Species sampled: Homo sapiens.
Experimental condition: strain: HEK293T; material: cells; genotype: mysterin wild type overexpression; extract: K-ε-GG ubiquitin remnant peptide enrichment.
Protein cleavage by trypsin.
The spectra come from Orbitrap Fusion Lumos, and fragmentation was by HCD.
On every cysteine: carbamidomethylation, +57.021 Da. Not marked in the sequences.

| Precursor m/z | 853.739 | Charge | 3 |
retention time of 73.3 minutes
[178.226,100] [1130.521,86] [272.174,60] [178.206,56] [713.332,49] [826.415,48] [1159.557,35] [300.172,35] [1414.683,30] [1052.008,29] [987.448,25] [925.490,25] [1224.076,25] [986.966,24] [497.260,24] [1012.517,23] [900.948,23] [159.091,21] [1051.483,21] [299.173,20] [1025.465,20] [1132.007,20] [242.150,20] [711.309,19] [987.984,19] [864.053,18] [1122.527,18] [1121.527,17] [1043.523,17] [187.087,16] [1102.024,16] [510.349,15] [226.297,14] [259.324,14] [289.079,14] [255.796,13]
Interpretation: IWGTEGDSWICK(gg)SVLSEGHQR
Match confidence: 0.99
Calculated mass: 2558.1972 Da
Matched intensity: 49%
Bond coverage: 11 of 20
Protein's organism: Homo sapiens
Observed mass: 2558.195 Da
Interpreted peaks: imm W (159.091), a2 (272.174), b2 (300.172), y4 (497.260), y6 (713.332), y7 (826.415), y14++ (900.948), y8 (925.490), y16++ (986.966), y9 (1012.517), y17++ (1051.483), y18++ (1102.024), y19-H2O++ (1121.527), y19++ (1130.521), y11 (1414.683)